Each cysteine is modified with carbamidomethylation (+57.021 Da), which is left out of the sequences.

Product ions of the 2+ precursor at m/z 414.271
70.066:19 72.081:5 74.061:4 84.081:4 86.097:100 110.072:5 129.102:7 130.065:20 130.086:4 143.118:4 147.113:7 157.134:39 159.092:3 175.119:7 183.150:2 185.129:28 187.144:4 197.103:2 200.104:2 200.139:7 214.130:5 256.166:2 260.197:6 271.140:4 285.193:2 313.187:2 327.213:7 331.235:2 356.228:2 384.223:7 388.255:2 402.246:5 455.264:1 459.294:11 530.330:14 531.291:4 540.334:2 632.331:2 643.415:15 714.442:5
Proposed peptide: LALAAGALK
Match confidence: high
Not ruled out: n/a
PTMs: none
Molecular formula: C38H70N10O10
Calculated mass: 826.5276 Da
Backbone bonds with an ion: 7 of 8
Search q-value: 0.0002
Measured neutral mass: 826.527 Da
Order taken from the database: L1-A2
Marked peaks: 84.081: imm. K-NH3 | 86.097: imm. L/I | 129.102: y1-H2O+ | 130.086: y1-NH3+ | 147.113: y1+ | 157.134: a2+ | 185.129: b2+ | 200.104: internal AAG | 256.166: internal ALA | 260.197: y2+ | 271.140: internal AAGA | 313.187: internal LAAG | 331.235: y3+ | 388.255: y4+ | 459.294: y5+ | 530.330: y6+ | 643.415: y7+

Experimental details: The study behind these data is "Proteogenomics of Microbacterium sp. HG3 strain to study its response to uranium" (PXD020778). The biological source of the sample is Microbacterium sp. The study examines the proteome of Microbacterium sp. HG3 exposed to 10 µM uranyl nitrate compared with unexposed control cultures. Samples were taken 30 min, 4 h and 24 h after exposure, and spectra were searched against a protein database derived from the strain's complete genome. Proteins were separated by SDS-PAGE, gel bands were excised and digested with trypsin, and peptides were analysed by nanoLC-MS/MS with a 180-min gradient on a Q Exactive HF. Conditions of this sample: strain: HG3. Enzymatic digestion was performed using trypsin. Spectra were acquired on Q Exactive HF.